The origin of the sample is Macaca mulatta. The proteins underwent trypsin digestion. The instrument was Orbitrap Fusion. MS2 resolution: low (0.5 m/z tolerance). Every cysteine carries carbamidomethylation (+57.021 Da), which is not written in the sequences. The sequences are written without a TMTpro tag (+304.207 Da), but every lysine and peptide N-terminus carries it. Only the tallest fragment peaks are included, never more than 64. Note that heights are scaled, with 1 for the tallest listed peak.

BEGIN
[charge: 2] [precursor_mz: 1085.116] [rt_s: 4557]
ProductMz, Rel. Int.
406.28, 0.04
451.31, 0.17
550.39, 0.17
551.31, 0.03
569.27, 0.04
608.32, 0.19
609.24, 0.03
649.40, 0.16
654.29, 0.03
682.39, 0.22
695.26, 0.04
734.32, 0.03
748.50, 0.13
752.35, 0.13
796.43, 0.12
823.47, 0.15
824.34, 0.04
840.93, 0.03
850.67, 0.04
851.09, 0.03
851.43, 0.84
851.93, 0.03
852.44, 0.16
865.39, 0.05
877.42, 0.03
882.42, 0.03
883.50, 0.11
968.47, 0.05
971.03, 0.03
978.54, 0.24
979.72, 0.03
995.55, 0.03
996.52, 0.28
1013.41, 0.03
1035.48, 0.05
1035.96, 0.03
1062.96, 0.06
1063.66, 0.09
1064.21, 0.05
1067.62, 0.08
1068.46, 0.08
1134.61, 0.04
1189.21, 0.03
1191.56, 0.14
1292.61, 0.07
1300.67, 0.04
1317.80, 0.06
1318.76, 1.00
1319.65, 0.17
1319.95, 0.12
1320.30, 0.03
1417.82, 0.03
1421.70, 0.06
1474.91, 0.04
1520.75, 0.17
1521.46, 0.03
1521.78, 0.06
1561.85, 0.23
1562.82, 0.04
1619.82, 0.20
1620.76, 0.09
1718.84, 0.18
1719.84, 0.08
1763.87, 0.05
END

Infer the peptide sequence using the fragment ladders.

Precursor record: m/z 1085.116 | charge 2+ | neutral mass 2168.217 Da.

The y series goes from the C-terminus, and its starting value is water plus a proton (19.018):
y1 451.31: +432.29 = K(+304.21)
y2 550.39: +99.08 = V
y3 649.40: +99.01 = V
y4 748.50: +99.10 = V
y5 877.42: +128.92 = E
y6 978.54: +101.12 = T
y? 1134.61: +156.07 = a gap that could be R, or G + V
y? 1318.76: +184.15 = a gap that could be A + L/I, or P + S
y? 1417.82: +99.06 = V
y? 1474.91: +57.09 = G
y? 1561.85: +86.94 = S
y? 1763.87: +202.02 = a gap that could be A + M, or D + S, or T + T
Last y ion to whole peptide (MH+): 405.35 = T with the terminal +304.21

b series (read from the N-terminus; start 1.007, a proton):
b1 406.28: +405.27 = T with the terminal +304.21
b3 608.32: +202.04 = a gap that could be A + M, or D + S, or T + T
b4 695.26: +86.94 = S
b5 752.35: +57.09 = G
b6 851.43: +99.08 = V
b8 1035.48: +184.05 = a gap that could be A + L/I, or P + S
b? 1191.56: +156.08 = a gap that could be R, or G + V
b? 1292.61: +101.05 = T
b? 1421.70: +129.09 = E
b? 1520.75: +99.05 = V
b? 1619.82: +99.07 = V
b? 1718.84: +99.02 = V
Remaining mass between the last b ion and MH+ - H2O: 432.37 = K(+304.21)

Partial sequence: T<202.04>SGV<184.05><156.08>TEVVVK.

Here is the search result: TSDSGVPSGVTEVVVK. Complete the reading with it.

202.04 = SD (calculated 202.059)
184.05 = PS (calculated 184.085)
156.08 = GV (calculated 156.090)
Its calculated mass is 2168.219 Da, and the precursor gives 2168.217.

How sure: almost certain
What each peak is: 451.31 = y1; 550.39 = y2; 649.40 = y3; 748.50 = y4; 877.42 = y5; 978.54 = y6; 1134.61 = y8; 1318.76 = y10; 1417.82 = y11; 1474.91 = y12; 1561.85 = y13; 1763.87 = y15; 882.42 = y15^2; 406.28 = b1; 608.32 = b3; 695.26 = b4; 752.35 = b5; 851.43 = b6; 1035.48 = b8; 1191.56 = b10; 1292.61 = b11; 1421.70 = b12; 1520.75 = b13; 1619.82 = b14; 1718.84 = b15; 1300.67 = y10-H2O; 734.32 = b5-H2O; 823.47 = a6; 551.31 = y2 M+1; 609.24 = b3 M+1; 979.72 = y6 M+1; 1319.65 = y10 M+1; 1562.82 = y13 M+1; 1620.76 = b14 M+1; 1719.84 = b15 M+1